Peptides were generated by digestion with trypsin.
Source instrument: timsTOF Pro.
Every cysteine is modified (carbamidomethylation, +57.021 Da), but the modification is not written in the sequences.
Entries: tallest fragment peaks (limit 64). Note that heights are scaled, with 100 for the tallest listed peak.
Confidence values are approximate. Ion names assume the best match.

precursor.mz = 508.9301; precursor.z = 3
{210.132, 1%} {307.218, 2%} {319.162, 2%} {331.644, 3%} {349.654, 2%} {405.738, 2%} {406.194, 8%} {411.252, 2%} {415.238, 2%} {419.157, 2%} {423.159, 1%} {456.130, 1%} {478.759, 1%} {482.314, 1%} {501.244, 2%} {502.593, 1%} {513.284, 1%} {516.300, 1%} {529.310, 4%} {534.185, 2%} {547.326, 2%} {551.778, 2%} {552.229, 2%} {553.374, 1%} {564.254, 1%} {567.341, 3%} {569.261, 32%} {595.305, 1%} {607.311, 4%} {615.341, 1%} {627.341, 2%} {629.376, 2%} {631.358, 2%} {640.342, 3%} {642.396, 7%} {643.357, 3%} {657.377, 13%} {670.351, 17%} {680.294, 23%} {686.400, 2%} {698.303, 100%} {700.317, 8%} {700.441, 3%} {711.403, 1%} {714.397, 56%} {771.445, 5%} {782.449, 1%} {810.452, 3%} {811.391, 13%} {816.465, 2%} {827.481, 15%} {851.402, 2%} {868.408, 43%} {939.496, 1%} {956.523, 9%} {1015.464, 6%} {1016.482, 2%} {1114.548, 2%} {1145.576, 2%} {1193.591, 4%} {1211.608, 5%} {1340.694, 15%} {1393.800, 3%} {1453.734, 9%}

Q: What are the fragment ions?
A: [(319.162, "y3 +GDK"), (406.194, "y4 +S"), (569.261, "y5 +Y"), (698.303, "y6 +E"), (349.654, "y6++"), (811.391, "y7 +I"), (868.408, "y8 +G"), (1114.548, "y10 +VF"), (1211.608, "y11 +P"), (670.351, "y12++ +K"), (1453.734, "y13 +N"), (657.377, "b6"), (714.397, "b7 +G"), (827.481, "b8 +I"), (956.523, "b9 +E"), (478.759, "b9++"), (552.229, "y5-NH3"), (680.294, "y6-H2O"), (1193.591, "y11-H2O"), (640.342, "b6-NH3"), (810.452, "b8-NH3"), (939.496, "b9-NH3"), (551.778, "b10-NH3++"), (595.305, "b11-NH3++"), (629.376, "a6"), (686.400, "a7")]

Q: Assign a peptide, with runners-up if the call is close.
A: ANKPVFGIEYSGDK
Probability: 99%
Not ruled out: -